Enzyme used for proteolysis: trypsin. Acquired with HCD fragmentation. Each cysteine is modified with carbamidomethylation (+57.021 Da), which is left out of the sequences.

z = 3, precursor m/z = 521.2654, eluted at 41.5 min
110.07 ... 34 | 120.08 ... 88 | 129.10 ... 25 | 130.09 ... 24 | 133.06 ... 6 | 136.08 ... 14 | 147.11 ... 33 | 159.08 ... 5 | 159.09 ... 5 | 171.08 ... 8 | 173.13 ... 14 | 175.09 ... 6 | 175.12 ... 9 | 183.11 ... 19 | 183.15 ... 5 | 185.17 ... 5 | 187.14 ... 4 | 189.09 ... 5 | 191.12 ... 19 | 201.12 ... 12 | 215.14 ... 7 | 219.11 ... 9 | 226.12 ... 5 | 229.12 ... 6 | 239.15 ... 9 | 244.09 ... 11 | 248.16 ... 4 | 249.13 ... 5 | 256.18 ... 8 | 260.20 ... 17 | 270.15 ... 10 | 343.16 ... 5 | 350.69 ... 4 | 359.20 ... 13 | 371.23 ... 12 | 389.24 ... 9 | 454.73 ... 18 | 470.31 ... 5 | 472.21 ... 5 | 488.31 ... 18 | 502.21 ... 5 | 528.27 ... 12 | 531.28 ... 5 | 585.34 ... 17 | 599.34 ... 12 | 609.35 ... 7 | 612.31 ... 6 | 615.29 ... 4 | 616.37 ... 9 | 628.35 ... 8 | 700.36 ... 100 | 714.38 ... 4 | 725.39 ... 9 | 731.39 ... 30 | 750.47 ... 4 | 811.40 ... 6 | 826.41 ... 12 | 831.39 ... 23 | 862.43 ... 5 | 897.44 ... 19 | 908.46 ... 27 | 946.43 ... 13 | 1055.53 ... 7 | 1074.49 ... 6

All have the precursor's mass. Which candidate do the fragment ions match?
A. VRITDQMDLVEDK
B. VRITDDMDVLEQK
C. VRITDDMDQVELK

Best fit: C

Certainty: secure
Peak annotations: 700.36 (b6), 120.08 (b2-NH3++), 147.11 (y1), 731.39 (y6), 129.10 (y1-H2O), 130.09 (y1-NH3), 488.31 (y4), 585.34 (b5), 260.20 (y2), 946.43 (b8), 599.34 (y5-NH3), 201.12 (int VE-CO), 371.23 (y3-H2O), 244.09 (int DQ), 616.37 (y5), 389.24 (y3), 239.15 (b2-NH3), 256.18 (b2), 215.14 (int IT), 1074.49 (b9), 229.12 (int VE), 470.31 (b4), 862.43 (y7), 343.16 (int DQV), 187.14 (int IT-CO), 714.38 (y6-NH3), 350.69 (b6++)
Likely also present: FASTVFPSDHIPSR [z=3] - 175.12 (y1), 219.11 (b2), 359.20 (y3), 609.35 (y5), 811.40 (y7), 908.46 (y8), 1055.53 (y9)